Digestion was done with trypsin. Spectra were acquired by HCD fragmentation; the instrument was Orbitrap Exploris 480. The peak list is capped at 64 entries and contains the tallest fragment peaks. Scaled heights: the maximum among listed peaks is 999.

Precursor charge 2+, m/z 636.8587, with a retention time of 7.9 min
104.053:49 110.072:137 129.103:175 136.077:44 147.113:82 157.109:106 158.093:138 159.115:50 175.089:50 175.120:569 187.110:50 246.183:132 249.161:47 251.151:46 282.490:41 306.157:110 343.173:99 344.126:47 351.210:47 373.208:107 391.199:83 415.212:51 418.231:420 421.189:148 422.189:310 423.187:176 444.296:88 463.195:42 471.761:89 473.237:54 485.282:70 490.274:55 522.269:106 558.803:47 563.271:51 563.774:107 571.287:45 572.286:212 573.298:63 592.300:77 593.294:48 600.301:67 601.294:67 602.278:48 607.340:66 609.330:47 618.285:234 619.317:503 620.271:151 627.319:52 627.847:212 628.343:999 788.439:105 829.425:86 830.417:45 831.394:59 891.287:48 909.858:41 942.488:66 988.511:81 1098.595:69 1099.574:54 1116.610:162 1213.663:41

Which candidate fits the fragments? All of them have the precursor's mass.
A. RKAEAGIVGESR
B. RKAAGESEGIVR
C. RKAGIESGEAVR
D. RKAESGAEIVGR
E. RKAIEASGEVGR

D fits best. Number of matched b and y ions: 8 for A, 8 for B, 5 for C, 12 for D and 7 for E.

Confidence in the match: confident, 99%
Assignments: 157.109 (y1-H2O+), 158.093 (y1-NH3+), 175.120 (y1+), 415.212 (b8++), 444.296 (y4+), 471.761 (b9++), 485.282 (b4+), 558.803 (y11++), 627.847 (parent-H2O++), 628.343 (parent-NH3++), 788.439 (y8+), 829.425 (b8+), 942.488 (b9+), 988.511 (y10+), 1098.595 (b11+), 1099.574 (y11-NH3+), 1116.610 (y11+)